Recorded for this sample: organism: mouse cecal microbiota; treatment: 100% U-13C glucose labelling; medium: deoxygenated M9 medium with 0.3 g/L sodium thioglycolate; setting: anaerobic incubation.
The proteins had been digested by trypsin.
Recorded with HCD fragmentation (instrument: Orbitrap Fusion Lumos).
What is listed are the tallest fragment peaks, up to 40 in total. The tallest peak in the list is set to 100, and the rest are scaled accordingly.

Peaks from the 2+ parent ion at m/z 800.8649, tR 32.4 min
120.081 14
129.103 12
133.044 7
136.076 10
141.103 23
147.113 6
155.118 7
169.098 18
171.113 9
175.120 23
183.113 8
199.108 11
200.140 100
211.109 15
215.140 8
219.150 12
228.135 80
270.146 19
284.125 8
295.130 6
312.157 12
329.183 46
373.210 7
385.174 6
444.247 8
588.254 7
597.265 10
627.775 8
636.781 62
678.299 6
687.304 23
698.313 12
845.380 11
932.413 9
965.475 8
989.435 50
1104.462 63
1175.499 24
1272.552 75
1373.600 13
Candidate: NITPAN(deam)GSFTSGYDR
Confidence in the match: 0.99
Modified residues: deamidation on N6
Formula: C68H101N19O26
Calculated monoisotopic mass: 1599.7165 Da
Precursor mass error: -0.8 ppm
Cleavages seen: 10 of 14
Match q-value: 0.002
Neutral mass: 1599.715 Da
Peak assignments: 120.081 (immonium F); 136.076 (immonium Y); 141.103 (int(PA-28)); 169.098 (int(PA)); 171.113 (int(TP-28)); 175.120 (y1); 199.108 (int(TP)); 200.140 (a2); 211.109 (b2-17); 215.140 (int(IT)); 228.135 (b2); 270.146 (int(TPA)); 284.125 (int(PAN(deam))); 312.157 (b3-17); 329.183 (b3); 385.174 (int(TPAN(deam))); 588.254 (y11^2+); 597.265 (y5); 627.775 (y12-18^2+); 636.781 (y12^2+); 678.299 (y13-18^2+); 687.304 (y13^2+); 698.313 (y6); 845.380 (y7); 932.413 (y8); 989.435 (y9); 1104.462 (y10); 1175.499 (y11); 1272.552 (y12); 1373.600 (y13)